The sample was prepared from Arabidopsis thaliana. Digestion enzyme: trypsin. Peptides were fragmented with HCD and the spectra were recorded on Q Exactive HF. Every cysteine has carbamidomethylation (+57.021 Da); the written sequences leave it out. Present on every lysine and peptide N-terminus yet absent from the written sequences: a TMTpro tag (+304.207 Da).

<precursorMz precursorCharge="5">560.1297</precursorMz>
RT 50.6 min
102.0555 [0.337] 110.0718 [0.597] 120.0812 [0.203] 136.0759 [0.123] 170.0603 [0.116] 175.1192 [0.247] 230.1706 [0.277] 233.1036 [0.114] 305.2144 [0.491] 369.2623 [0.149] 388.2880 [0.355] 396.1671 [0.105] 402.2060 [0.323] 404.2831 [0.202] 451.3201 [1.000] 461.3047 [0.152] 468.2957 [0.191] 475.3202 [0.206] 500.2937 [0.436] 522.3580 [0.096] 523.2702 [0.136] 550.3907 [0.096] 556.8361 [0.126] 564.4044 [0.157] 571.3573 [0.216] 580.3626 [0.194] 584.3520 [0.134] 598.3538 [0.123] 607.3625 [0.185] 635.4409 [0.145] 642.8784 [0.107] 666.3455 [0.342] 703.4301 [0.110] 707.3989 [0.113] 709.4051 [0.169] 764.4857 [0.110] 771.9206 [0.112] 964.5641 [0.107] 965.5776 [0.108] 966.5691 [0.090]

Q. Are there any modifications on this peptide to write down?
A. Yes, it has oxidation on M2.

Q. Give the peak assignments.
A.
y1 +K: 451.3201
y2 +E: 580.3626
y3 +E: 709.4051
y4++ +K: 571.3573
b1++ +K: 369.2623
b3++ +M(ox)D: 500.2937
b4++ +L: 556.8361
b5++ +T: 607.3625
b6++ +A: 642.8784
b7++ +E: 707.3989
b8++ +E: 771.9206
b5-H2O++: 598.3538
imm(E): 102.0555
cleaved tag: 305.2144

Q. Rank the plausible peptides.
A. KM(ox)DLTAEELKEEK (prob. 0.99)

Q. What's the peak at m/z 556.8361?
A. Peak m/z 556.8361 -> b4++: the first 4 residues (KMDL), charge 2+.

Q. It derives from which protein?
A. Malate dehydrogenase 1, cytoplasmic (MDH1, P93819), residues 312 to 324; the same sequence is also encoded elsewhere (other genes: 7).

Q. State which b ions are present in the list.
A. b1, b3, b4, b5, b6, b7 and b8.